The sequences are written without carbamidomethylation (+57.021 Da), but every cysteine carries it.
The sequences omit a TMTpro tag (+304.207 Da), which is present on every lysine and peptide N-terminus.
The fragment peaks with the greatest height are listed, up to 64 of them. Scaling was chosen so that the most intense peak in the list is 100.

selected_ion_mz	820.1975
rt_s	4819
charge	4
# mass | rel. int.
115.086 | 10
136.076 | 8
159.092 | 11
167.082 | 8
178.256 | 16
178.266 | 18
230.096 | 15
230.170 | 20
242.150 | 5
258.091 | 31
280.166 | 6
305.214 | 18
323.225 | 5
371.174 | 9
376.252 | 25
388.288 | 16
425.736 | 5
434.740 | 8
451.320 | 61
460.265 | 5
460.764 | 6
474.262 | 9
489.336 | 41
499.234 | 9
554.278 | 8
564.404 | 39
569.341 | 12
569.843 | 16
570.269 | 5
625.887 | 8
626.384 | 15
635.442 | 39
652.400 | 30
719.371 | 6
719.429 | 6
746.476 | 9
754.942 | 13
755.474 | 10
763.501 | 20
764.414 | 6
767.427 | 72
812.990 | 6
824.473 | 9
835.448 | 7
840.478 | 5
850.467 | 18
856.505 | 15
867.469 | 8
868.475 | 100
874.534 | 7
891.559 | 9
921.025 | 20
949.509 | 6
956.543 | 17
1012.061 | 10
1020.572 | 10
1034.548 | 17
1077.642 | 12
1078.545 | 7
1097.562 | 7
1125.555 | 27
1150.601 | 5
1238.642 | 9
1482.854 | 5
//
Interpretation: AIYDTPCIQAESDKWQQALK
Est. probability: 0.99
Elemental formula: C128[13C]21H236N30[15N]6O43S; Precursor error: -0.8 ppm; Explained intensity: 73%; Bond coverage: 18 of 19; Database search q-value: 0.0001; Source protein: 26S proteasome non-ATPase regulatory subunit 12 (Psmd12, Q9D8W5); Location: 249-268; Measured neutral mass: 3276.761 Da
Fragment annotation: 451.32 y1, 564.40 y2, 635.44 y3, 763.50 y4, 891.56 y5, 1077.64 y6, 755.47 y7++, 812.99 y8++, 856.51 y9++, 921.03 y10++, 956.54 y11++, 1020.57 y12++, 376.25 b1, 489.34 b2, 652.40 b3, 767.43 b4, 868.48 b5, 1125.56 b7, 1238.64 b8, 746.48 y4-NH3, 874.53 y5-NH3, 1012.06 y12-NH3++, 850.47 b5-H2O, 840.48 a5, 1097.56 a7, 230.10 internal PC-CO, 242.15 internal IQ, 258.09 internal PC, 371.17 internal PCI, 499.23 internal PCIQ, 570.27 internal PCIQA, 764.41 internal ESDK, 136.08 Y immonium, 159.09 W immonium, 305.21 whole tag

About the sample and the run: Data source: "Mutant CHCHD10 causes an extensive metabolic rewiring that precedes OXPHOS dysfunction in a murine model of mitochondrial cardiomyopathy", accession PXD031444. The sample was taken from Mus musculus. Sample conditions: material: heart. Proteolysis was carried out with trypsin. The measurements used Orbitrap Fusion Lumos as the mass spectrometer and HCD for fragmentation.